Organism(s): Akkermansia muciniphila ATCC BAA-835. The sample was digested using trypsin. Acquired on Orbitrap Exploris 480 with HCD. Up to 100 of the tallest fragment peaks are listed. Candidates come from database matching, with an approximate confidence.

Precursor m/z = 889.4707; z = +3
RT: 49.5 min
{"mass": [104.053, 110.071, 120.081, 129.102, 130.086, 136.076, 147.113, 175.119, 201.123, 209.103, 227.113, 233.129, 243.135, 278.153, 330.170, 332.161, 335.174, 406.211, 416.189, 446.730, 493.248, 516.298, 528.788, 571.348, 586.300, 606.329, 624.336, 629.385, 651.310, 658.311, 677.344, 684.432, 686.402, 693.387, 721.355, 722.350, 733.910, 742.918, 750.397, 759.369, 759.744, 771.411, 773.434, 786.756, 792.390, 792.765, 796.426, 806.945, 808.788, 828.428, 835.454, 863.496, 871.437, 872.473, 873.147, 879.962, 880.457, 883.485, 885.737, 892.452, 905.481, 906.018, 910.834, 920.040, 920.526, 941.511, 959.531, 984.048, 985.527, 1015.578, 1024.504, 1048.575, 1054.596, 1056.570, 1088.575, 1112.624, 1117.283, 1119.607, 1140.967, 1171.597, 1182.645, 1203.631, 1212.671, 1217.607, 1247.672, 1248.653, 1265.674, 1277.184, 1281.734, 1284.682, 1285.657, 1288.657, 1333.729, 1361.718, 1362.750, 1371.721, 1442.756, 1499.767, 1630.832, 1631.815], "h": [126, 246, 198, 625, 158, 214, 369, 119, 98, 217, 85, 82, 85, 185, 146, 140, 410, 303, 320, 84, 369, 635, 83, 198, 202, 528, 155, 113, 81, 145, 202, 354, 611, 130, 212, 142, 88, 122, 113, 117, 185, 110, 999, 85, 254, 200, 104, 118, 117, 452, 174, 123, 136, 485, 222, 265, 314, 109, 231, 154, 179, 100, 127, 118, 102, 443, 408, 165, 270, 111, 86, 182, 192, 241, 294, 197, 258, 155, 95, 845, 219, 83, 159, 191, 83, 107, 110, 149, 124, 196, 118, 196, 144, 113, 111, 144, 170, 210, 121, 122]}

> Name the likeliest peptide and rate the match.
LKSELLPYAYSIAEESVSGLPMIR
Estimated probability: 90%
Next best: none

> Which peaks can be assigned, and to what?
175.119 = y1 | 516.298 = y4 | 629.385 = y5 | 686.402 = y6 | 773.434 = y7 | 959.531 = y9 | 1088.575 = y10 | 1217.607 = y11 | 1288.657 = y12 | 1277.184 = y23++ | 571.348 = b5 | 684.432 = b6 | 1015.578 = b9 | 1265.674 = b11 | 941.511 = y9-H2O | 1247.672 = b11-H2O | 1248.653 = b11-NH3 | 624.336 = b11-H2O++ | 1361.718 = b12-NH3 | 883.485 = parent-H2O+++ | 332.161 = int PYA | 104.053 = M immonium | 136.076 = Y immonium
Likely co-fragmented peptide: HAEEALAAVLESIKEGVKESGKVQIIGFGTFATK (4+), giving 147.113 = y1 | 209.103 = b2 | 651.310 = b6 | 722.350 = b7 | 828.428 = y8 | 892.452 = b9 | 1054.596 = y10 | 1182.645 = y11